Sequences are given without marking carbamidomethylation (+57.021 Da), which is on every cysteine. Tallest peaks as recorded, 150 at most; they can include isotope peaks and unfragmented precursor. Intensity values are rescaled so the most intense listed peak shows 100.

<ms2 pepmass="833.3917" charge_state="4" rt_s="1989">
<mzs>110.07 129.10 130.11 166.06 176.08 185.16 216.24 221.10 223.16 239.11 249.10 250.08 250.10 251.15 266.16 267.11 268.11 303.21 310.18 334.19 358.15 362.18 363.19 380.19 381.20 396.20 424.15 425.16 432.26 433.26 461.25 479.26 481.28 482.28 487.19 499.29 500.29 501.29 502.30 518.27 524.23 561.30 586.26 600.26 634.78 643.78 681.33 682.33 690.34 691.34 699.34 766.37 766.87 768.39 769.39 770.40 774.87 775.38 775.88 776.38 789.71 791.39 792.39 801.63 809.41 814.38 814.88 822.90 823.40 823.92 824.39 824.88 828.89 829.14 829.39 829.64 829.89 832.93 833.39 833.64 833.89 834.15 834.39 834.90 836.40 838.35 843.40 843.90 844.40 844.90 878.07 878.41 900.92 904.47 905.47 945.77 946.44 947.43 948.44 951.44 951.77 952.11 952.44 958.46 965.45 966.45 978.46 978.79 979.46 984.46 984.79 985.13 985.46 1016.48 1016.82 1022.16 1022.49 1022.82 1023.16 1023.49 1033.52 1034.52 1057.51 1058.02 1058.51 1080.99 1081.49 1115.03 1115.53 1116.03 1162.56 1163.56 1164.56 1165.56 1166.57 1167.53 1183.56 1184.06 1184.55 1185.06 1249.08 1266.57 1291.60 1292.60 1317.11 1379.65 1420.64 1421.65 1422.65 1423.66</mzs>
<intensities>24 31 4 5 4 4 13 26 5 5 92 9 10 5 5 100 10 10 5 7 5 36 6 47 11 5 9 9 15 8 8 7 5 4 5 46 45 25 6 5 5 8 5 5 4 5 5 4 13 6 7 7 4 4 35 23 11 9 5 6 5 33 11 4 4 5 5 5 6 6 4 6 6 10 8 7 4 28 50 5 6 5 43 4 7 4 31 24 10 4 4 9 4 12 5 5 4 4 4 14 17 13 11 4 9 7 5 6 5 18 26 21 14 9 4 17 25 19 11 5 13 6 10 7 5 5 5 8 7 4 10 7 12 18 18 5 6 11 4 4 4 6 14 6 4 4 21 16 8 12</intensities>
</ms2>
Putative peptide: EHIVGYHEHDSLLDHKEEEELTEEERK - 99%
Matched intensity: 65%
Bonds covered: 21 of 26
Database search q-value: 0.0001
Protein match: Transcriptional regulator ATRX (ATRX, P46100)
Protein positions: 2246-2272
Species: Homo sapiens
Precursor neutral mass: 3329.538 Da
Peak identities:
mz,ion
110.07,Imm-H
129.10,y1-H2O
130.11,y1-H2O M+1
223.16,int(HI-CO)
239.11,a2
249.10,b2-H2O
250.10,b2-H2O M+1
251.15,int(HI)
266.16,int(HK)
267.11,b2
268.11,b2 M+1
303.21,y2
358.15,int(GYH)
362.18,b3-H2O
363.19,b3-H2O M+1
380.19,b3
381.20,b3 M+1
396.20,y6^2+
432.26,y3
433.26,y3 M+1
461.25,b4-H2O
479.26,b4
487.19,int(GYHE)
518.27,b5-H2O
561.30,y4
600.26,b10-H2O^2+
643.78,b11-H2O^2+
690.34,y5
691.34,y5 M+1
699.34,b6
766.37,y12-NH3^2+
766.87,y25^4+
774.87,y12^2+
775.38,y12^2+ M+1
775.88,y12^2+ M+2
776.38,y12^2+ M+3
791.39,y6
792.39,y6 M+1
814.38,b14-H2O^2+
814.88,b14-H2O^2+ M+1
828.89,parent-H2O^4+
829.14,parent-NH3^4+
829.39,parent-NH3^4+ M+1
829.64,parent-NH3^4+ M+2
829.89,parent-NH3^4+ M+3
836.40,b7
843.40,y13^2+
843.90,y13^2+ M+1
844.40,y13^2+ M+2
844.90,y13^2+ M+3
878.07,y21^3+
878.41,y21^3+ M+1
900.92,y14^2+
904.47,y7
905.47,y7 M+1
947.43,b8-H2O
948.44,b8-H2O M+1
951.44,y23^3+
951.77,y23^3+ M+1
952.11,y23^3+ M+2
952.44,y23^3+ M+3
965.45,b8
966.45,b8 M+1
984.46,y24^3+
984.79,y24^3+ M+1
985.13,y24^3+ M+2
985.46,y24^3+ M+3
1016.48,y8-NH3
1022.16,y25^3+
1022.49,y25^3+ M+1
1022.82,y25^3+ M+2
1023.16,y25^3+ M+3
1033.52,y8
1034.52,y8 M+1
1057.51,y17^2+
1058.02,y17^2+ M+1
1058.51,y17^2+ M+2
1115.03,y18^2+
1115.53,y18^2+ M+1
1116.03,y18^2+ M+2
1162.56,y9
1163.56,y9 M+1
1183.56,y19^2+
1184.06,y19^2+ M+1
1184.55,y19^2+ M+2
1185.06,y19^2+ M+3
1291.60,y10
1292.60,y10 M+1
1420.64,y11
1421.65,y11 M+1
1422.65,y11 M+2
1423.66,y11 M+3

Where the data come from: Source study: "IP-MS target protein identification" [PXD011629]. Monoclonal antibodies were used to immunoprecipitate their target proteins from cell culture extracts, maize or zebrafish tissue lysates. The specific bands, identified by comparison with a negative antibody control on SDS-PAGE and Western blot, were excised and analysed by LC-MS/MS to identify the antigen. The sample: material: SDS-PAGE gel band of immunoprecipitate; treatment: immunoprecipitation with monoclonal antibody; extract: antibody pull-down, in-gel digest. The protein sample was treated with trypsin for digestion. Tandem mass spectra were obtained by HCD.